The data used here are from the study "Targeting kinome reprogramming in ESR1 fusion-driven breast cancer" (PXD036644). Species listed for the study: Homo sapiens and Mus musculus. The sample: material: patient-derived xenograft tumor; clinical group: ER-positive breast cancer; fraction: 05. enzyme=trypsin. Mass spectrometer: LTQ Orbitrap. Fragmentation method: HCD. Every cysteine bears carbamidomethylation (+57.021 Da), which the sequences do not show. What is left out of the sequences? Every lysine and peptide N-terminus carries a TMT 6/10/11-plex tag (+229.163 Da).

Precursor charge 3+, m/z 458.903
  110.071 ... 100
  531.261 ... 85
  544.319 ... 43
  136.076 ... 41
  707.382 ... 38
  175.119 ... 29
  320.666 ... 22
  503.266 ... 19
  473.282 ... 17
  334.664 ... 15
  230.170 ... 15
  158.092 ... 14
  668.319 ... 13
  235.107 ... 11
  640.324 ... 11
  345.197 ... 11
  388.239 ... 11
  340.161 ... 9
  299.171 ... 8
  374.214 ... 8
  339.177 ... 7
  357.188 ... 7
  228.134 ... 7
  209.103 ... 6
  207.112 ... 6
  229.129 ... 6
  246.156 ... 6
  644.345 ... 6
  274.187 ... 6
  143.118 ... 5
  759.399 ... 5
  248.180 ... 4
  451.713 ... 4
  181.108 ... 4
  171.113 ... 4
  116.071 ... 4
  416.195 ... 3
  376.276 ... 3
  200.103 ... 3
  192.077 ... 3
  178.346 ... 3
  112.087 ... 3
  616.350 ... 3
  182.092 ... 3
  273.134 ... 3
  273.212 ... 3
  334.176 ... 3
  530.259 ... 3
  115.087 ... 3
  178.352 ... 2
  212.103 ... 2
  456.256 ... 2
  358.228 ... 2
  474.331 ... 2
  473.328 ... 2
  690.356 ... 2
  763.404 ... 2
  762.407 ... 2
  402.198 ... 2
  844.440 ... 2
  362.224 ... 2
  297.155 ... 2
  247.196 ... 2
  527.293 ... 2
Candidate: DDAHYAVQAR (confidence 99%)
Mods: only the fixed ones; Elemental formula: C56[13C]4H92N17[15N]O19; Calculated monoisotopic mass: 1373.6891 Da; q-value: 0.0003; From protein: GTP-binding protein 4 (GTPBP4, Q9BZE4); Protein's organism: Homo sapiens; Precursor neutral mass: 1373.687 Da; Order not shown by the fragments: D2-A3
Matched peaks:
- y1, 175.119
- y2, 246.156
- y3, 374.214
- y4, 473.282
- y5, 544.319
- y6, 707.382
- y7, 844.440
- b1, 345.197
- b3, 531.261
- b4, 668.319
- b4²⁺, 334.664
- b5²⁺, 416.195
- b6²⁺, 451.713
- y1-NH3, 158.092
- y2-NH3, 229.129
- y3-NH3, 357.188
- y4-NH3, 456.256
- y5-NH3, 527.293
- y6-NH3, 690.356
- a3, 503.266
- a4, 640.324
- int AV-CO, 143.118
- int AV, 171.113
- int AH-CO, 181.108
- int QA, 200.103
- int YA-CO, 207.112
- int AH, 209.103
- int VQ, 228.134
- int YA, 235.107
- int AVQ, 299.171
- int YAV, 334.176
- imm H, 110.071
- imm R-NH3, 112.087
- imm Y, 136.076
- tag ion, 230.170